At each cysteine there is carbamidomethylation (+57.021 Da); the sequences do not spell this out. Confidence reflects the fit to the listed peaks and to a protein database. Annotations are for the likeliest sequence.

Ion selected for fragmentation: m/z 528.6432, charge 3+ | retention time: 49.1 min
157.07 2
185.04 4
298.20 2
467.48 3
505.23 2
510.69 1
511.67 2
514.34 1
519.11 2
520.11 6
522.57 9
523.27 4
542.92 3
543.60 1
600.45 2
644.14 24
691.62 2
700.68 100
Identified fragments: -
Best match: not identified

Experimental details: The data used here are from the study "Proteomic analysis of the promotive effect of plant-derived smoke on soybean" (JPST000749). Sample details: organism: Glycine max (soybean). The sample was digested using trypsin. The instrument in this experiment was LTQ Orbitrap. Fragment masses are of low resolution, good to about 0.5 m/z.